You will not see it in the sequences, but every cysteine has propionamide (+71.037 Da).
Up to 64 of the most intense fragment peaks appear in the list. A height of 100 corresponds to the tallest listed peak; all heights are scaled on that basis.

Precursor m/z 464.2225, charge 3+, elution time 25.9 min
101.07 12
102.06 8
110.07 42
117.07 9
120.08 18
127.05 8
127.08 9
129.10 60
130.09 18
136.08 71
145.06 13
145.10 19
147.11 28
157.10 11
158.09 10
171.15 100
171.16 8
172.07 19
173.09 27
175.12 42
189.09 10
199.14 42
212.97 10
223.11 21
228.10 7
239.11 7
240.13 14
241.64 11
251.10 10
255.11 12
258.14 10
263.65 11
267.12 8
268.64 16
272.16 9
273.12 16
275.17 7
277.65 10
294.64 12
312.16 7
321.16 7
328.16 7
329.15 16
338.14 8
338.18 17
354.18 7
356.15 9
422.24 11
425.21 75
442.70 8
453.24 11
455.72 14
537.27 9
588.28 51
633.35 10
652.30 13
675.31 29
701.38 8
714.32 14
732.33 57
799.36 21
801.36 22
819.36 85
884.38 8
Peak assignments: 175.12 is y(1) +R; 338.18 is y(2) +Y; 425.21 is y(3) +S; 588.28 is y(4) +Y; 294.64 is y(4)²⁺; 675.31 is y(5) +S; 732.33 is y(6) +G; 819.36 is y(7) +S; 199.14 is b(2) +VV; 158.09 is y(1)-NH3; 329.15 is y(5)-H2O²⁺; 714.32 is y(6)-H2O; 801.36 is y(7)-H2O; 453.24 is b(5)-H2O; 171.15 is a(2); 117.07 is internal-SG-CO; 127.05 is internal-SG-H2O; 129.10 is internal-VG-CO; 145.06 is internal-SG; 157.10 is internal-VG; 172.07 is internal-GN; 189.09 is internal-TS; 223.11 is internal-SY-CO; 251.10 is internal-SY; 255.11 is internal-GNT-H2O; 273.12 is internal-GNT; 136.08 is Y immonium
Best match: VVGNTTSGSYSYR, probability 99%
Modified residues: none
Elemental formula: C59H91N17O22
Precursor mass error: -4.9 ppm
Explained intensity: 65%
Cleavages seen: 8 of 12
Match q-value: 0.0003
Protein: Dimethylglycine dehydrogenase (DMGDH, F1MDJ6)
Protein's organism: Bos taurus

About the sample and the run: Species of origin: Bos taurus. The protease here was trypsin. Which instrument? Q Exactive HF.